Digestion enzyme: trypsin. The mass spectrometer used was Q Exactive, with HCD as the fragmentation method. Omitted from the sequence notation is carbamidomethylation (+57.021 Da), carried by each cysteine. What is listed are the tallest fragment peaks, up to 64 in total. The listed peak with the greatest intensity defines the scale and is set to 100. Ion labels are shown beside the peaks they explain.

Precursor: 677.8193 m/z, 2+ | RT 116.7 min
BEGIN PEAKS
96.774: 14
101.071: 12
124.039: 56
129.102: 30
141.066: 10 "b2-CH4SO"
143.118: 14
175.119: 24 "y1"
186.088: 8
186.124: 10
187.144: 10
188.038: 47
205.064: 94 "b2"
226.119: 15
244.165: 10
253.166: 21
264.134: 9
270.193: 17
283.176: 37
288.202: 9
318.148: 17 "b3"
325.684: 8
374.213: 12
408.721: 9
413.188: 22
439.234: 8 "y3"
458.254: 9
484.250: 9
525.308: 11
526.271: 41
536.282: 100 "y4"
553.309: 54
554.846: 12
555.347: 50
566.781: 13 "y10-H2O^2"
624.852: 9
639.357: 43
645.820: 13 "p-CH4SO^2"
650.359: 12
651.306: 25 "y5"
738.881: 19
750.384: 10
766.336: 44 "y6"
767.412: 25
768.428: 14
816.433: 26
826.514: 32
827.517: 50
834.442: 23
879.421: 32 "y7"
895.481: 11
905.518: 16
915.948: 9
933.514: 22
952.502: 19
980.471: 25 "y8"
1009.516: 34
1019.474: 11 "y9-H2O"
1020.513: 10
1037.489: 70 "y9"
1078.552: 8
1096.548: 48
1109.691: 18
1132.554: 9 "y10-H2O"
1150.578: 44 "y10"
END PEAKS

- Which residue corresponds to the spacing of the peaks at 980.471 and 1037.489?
  Delta = 57.018; match: glycine (G) (residue mass 57.021).

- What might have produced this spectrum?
  GM[Oxidation]LGTLDDPYTR
Confidence: 0.99

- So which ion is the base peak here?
  The signal at m/z 536.282 is annotated y4: the last 4 residues (PYTR), charge 1+.